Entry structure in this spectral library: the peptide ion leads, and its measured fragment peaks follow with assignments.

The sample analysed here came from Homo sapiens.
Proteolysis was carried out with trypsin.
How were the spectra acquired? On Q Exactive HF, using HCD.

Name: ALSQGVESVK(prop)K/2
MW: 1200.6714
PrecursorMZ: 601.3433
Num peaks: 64
84.08 55 K-NH3 immonium
86.10 44 L/I immonium
101.07 8 Q immonium
105.07 15
110.07 5
129.10 16 y1-H2O
130.09 8 y1-NH3
130.10 14
136.08 7
140.11 79
141.10 5
144.08 17
147.11 19 y1
157.13 100 a2
175.12 17
181.06 8
185.13 47 b2
198.09 6 int(SQ-H2O)
201.12 6 int(LS)
204.14 5
216.10 29 int(SQ)
240.14 5
244.17 7 a3
256.17 5
270.22 20
271.18 8
272.16 11 b3
273.12 9 int(SQG)
284.20 4 int(VK(prop))
298.21 22
303.17 4
303.25 12
311.17 8
313.23 5 y2-H2O
331.19 5
331.24 38 y2
339.17 4
355.24 4
400.22 5 b4
411.30 16
430.30 7 y3
456.76 10 y8-H2O²⁺
461.77 9
482.76 8
500.28 8 y9-H2O²⁺
517.34 27 y4
562.34 7
628.37 9 y5-H2O
644.38 5
646.38 43 y5
693.08 5
693.41 9
716.76 6
717.09 8
735.95 5
745.45 14 y6
749.11 5
749.45 5
801.47 7
802.47 90 y7
830.48 5
913.51 12 y8-NH3
930.53 7 y8
1017.56 53 y9
Confidence in the match: probable, 90%

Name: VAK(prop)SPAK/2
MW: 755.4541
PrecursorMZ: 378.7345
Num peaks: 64
55.06 4
56.05 7
60.06 2
61.01 1
70.07 9 P immonium
72.08 100 V immonium
74.06 5
84.05 3
84.08 13 K-NH3 immonium
86.10 9
101.07 2
104.05 9
110.07 3
112.09 2
126.09 2
129.10 13 y1-H2O
130.09 6 y1-NH3
130.10 2
133.08 11
140.11 16
143.12 25 a2
145.10 4
147.11 12 y1
154.09 2
157.13 4
169.10 2 int(PA)
171.11 13 b2
173.09 2
175.12 6
182.13 2
183.11 3
185.09 1 int(SP)
200.14 1 y2-H2O
217.14 8
218.15 2 y2
227.18 6
232.14 2
244.17 1 int(K(prop)S-CO)
256.13 1 int(SPA)
256.17 4 int(AK(prop))
256.20 3
272.16 3 int(K(prop)S)
293.68 2 y5²⁺
294.18 3
297.19 2 y3-H2O
314.18 7
315.20 23 y3
316.17 2
328.67 2
329.20 4 y6²⁺
343.20 2
355.24 3 b3
370.73 7
384.23 2 y4-H2O
402.24 14 y4
435.72 2
436.21 3
444.72 7
460.29 1
471.27 3
501.26 7
531.33 4
586.36 16 y5
657.40 18 y6
Confidence in the match: probable, 90%